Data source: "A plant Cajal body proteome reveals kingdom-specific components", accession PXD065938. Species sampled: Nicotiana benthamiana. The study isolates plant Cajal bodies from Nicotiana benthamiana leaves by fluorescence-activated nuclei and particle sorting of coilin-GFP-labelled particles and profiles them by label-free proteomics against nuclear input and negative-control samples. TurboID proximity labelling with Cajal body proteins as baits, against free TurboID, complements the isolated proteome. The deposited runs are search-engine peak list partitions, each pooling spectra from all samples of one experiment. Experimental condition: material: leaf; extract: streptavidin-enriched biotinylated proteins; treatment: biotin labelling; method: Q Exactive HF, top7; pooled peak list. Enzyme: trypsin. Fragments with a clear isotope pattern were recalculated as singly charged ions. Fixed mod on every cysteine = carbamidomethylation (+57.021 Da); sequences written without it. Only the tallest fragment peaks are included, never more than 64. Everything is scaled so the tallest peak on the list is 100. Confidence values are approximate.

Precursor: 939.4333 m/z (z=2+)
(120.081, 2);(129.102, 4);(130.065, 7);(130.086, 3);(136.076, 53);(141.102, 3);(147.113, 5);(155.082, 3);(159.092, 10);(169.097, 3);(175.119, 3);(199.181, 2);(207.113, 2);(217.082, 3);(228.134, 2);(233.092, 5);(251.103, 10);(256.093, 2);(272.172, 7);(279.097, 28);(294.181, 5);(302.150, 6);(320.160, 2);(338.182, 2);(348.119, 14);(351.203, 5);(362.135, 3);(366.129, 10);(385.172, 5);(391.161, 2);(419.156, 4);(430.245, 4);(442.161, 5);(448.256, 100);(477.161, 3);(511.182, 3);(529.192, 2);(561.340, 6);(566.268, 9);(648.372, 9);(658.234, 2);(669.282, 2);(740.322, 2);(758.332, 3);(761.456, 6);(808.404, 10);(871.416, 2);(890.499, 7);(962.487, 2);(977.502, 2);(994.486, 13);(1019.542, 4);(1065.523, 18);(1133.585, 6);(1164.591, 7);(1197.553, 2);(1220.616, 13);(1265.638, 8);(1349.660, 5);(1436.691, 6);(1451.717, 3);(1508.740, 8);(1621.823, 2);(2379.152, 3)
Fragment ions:
- 120.081: imm(F)
- 129.102: y1-H2O+
- 130.086: y1-NH3+
- 136.076: imm(Y)
- 147.113: y1+
- 155.082: int PG
- 217.082: int SE
- 251.103: a2+
- 279.097: b2+
- 294.181: y2+
- 302.150: int PGF
- 348.119: int DYS-H2O
- 351.203: y3+
- 366.129: int DYS
- 430.245: y4-H2O+
- 442.161: b3+
- 448.256: y4+
- 511.182: b4-H2O+
- 529.192: b4+
- 561.340: y5+
- 648.372: y6+
- 658.234: b5+
- 761.456: y7+
- 890.499: y8+
- 1019.542: y9+
- 1133.585: y10+
- 1220.616: y11+
- 1349.660: y12+
- 1436.691: y13+
Match: YDYSESNEELSIPGFK
Confidence: high, 90%
Elemental formula: C84H120N18O31
Theoretical neutral mass: 1876.8367 Da
Mass error: +8.2 ppm
Bond coverage: 14 of 15
Neutral mass: 1876.852 Da